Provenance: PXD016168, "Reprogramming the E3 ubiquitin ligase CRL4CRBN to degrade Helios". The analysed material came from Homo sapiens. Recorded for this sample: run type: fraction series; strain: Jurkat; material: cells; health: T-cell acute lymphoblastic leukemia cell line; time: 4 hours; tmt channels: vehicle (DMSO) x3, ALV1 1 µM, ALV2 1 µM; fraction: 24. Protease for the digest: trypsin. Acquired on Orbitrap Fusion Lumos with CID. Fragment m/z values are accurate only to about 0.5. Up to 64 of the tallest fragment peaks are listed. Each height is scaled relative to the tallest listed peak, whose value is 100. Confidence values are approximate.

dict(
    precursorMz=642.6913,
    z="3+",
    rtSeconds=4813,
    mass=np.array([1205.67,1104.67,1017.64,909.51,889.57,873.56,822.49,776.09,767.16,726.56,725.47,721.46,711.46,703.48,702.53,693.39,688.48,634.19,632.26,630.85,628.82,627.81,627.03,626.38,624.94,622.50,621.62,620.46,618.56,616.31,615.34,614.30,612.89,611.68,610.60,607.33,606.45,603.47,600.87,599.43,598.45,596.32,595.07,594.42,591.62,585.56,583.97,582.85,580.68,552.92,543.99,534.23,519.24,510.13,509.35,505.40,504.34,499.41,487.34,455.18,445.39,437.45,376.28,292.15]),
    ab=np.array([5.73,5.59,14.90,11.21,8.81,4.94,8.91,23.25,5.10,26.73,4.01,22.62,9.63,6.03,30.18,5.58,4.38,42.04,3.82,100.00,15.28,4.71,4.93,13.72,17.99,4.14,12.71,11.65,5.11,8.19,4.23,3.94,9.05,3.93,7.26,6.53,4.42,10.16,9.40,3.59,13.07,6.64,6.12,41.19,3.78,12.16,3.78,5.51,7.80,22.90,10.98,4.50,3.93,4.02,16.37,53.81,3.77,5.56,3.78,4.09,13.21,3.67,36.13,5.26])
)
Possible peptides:
  (+229.16)-VGLVQYQSTSEEK(+229.16), 99%
Elemental formula: C79[13C]8H142N18[15N]2O28; Error: +0.5 ppm; Matched intensity: 53%; Cleavages seen: 9 of 12; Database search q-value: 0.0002; Protein match: BRD4-interacting chromatin-remodeling complex-associated protein-like (BICRAL, Q6AI39); Protein's organism: Homo sapiens; Stretches of unproven order: V1-L3, S10-E11
Matched peaks: y1+ = 376.28 | y2+ = 505.40 | y4+ = 721.46 | y5+ = 822.49 | y6+ = 909.51 | y7++ = 519.24 | y8++ = 600.87 | b3+ = 499.41 | b4+ = 598.45 | b5+ = 726.56 | b6+ = 889.57 | b6++ = 445.39 | b7+ = 1017.64 | b7++ = 509.35 | b8+ = 1104.67 | b8++ = 552.92 | b9+ = 1205.67 | b9++ = 603.47 | b11++ = 711.46 | b12++ = 776.09 | y2-H2O+ = 487.34 | y3-H2O+ = 616.31 | b8-H2O++ = 543.99 | b9-H2O++ = 594.42 | b11-H2O++ = 702.53 | b4+ isotope = 599.43